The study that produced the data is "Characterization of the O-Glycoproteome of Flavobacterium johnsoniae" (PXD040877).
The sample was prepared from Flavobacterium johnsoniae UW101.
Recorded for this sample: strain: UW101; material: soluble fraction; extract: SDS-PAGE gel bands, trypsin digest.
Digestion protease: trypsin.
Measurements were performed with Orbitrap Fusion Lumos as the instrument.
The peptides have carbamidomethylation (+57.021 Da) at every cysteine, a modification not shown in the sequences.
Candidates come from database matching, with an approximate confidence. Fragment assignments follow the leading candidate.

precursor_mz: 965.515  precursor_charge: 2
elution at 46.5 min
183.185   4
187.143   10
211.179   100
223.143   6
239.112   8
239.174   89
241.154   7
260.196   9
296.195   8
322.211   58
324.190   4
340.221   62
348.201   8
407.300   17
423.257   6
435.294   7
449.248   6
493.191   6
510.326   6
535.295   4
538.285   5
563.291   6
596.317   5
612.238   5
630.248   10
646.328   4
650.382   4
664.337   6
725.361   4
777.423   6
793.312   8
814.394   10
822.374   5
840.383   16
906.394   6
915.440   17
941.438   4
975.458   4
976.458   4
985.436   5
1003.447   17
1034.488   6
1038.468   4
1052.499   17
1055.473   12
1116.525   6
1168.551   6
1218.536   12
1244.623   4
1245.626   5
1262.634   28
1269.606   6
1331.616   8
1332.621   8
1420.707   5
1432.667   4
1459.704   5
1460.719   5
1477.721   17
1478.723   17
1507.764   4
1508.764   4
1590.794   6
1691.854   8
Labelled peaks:
a2: 211.179
HT internal: 239.112
b2: 239.174
y2: 260.196
b3-18: 322.211
b3: 340.221
PLH internal: 348.201
y3: 423.257
b4-18: 435.294
TPLH internal: 449.248
TFED internal: 493.191
b5: 510.326
y4: 538.285
PLHTF internal: 596.317
b7-18: 650.382
PLHTFE internal: 725.361
y6: 814.394
y7: 915.440
y8-18: 1034.488
y8: 1052.499
y10-18: 1244.623
y10-18 iso1: 1245.626
y10: 1262.634
y12: 1420.707
y13-18: 1459.704
y13-18 iso1: 1460.719
y13: 1477.721
y13 iso1: 1478.723
b14: 1507.764
b14 iso1: 1508.764
y14: 1590.794
y15: 1691.854
Peptide: (+26)-VLTIGGTPLHTFEDYIK (0.90)
Mods: an acetaldehyde adduct on the N-terminus; Theoretical neutral mass: 1929.0248 Da; Bonds covered: 11 of 16; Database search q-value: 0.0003; Protein: Ferritin, Dps family protein (Fjoh_4766, A5FAK1); Location: 71-87; Order not shown by the fragments: V1-L2, G6-T7, P8-L9, F12-E13, I16-K17